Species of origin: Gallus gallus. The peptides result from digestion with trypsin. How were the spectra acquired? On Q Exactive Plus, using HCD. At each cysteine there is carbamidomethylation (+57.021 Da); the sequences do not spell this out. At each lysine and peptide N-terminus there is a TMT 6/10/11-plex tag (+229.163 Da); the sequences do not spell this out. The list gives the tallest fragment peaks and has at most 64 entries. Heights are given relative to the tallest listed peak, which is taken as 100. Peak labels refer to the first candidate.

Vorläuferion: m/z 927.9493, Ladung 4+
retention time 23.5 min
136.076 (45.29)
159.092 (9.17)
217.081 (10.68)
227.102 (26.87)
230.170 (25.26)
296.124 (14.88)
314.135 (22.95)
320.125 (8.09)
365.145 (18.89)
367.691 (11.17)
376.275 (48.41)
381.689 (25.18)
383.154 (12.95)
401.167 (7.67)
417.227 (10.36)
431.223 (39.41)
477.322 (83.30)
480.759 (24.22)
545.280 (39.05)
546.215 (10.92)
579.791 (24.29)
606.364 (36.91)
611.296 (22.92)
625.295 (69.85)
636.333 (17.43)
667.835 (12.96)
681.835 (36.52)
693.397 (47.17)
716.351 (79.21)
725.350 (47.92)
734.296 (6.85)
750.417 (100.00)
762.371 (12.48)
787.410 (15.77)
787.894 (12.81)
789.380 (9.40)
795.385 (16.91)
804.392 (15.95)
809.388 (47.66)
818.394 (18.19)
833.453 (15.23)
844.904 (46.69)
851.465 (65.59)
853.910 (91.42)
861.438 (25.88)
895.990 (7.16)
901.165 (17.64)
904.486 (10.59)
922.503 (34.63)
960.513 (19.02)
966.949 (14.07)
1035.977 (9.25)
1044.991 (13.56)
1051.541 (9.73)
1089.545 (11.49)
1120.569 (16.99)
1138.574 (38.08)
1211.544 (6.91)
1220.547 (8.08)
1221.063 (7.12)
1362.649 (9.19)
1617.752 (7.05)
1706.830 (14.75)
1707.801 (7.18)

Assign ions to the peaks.
376.275 = y1, 477.322 = y2, 606.364 = y3, 693.397 = y4, 750.417 = y5, 851.465 = y6, 922.503 = y7, 1051.541 = y8, 1138.574 = y9, 762.371 = b4, 381.689 = b4²⁺, 861.438 = b5, 431.223 = b5²⁺, 960.513 = b6, 480.759 = b6²⁺, 1089.545 = b7, 545.280 = b7²⁺, 625.295 = b8²⁺, 681.835 = b9²⁺, 725.350 = b10²⁺, 818.394 = b11²⁺, 853.910 = b12²⁺, 966.949 = b14²⁺, 833.453 = y6-H2O, 417.227 = y6-H2O²⁺, 904.486 = y7-H2O, 1120.569 = y9-H2O, 716.351 = b10-H2O²⁺, 1617.752 = b11-H2O, 809.388 = b11-H2O²⁺, 844.904 = b12-H2O²⁺, 1044.991 = b16-H2O²⁺, 1220.547 = b19-H2O²⁺, 217.081 = ES internal, 227.102 = PE internal, 296.124 = PES-H2O internal, 314.135 = PES internal, 401.167 = PESS internal, 136.076 = Imm-Y, 159.092 = Imm-W, 230.170 = tag ion

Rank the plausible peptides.
EHEHVVECISWAPESSYSTISEATGSETK, confident

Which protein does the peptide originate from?
Lissencephaly-1 homolog (PAFAH1B1, Q9PTR5), residues 274 to 302.